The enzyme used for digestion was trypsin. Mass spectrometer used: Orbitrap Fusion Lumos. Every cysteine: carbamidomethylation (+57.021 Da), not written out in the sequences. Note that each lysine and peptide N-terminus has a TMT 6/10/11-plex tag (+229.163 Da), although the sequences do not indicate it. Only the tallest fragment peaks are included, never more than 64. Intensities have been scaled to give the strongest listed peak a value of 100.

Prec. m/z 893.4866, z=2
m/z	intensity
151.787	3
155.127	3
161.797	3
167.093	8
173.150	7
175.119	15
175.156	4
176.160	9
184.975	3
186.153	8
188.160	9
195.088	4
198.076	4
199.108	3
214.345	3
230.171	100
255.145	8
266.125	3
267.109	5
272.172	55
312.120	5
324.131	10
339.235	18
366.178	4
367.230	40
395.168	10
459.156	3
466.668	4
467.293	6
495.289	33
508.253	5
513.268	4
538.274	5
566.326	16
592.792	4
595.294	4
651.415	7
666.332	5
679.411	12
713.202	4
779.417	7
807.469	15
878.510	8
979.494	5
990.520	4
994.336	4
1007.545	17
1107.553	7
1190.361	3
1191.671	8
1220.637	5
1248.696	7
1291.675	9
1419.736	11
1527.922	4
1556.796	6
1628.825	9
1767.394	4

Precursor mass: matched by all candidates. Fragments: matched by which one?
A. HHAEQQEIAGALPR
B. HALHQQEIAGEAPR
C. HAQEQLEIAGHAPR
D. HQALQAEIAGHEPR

D, which is HQALQAEIAGHEPR.

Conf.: 99%
Explained peaks: {"cleaved tag": 230.171, "y2": 272.172, "b1": 367.230, "b2": 495.289, "a1": 339.235, "b7": 1007.545, "b3": 566.326, "y1": 175.119, "b5": 807.469, "b4": 679.411, "y13": 1419.736, "internal AGHE": 395.168, "internal GHE": 324.131, "y12": 1291.675, "internal GH-CO": 167.093, "b9": 1191.671, "y2-NH3": 255.145, "b6": 878.510, "b10": 1248.696, "a4": 651.415, "y10": 1107.553, "y7": 779.417, "a2": 467.293, "y4": 538.274, "internal HE": 267.109, "y6": 666.332, "y11": 1220.637, "y9": 979.494, "y5": 595.294, "b7-NH3": 990.520, "internal GH": 195.088, "internal AGH": 266.125}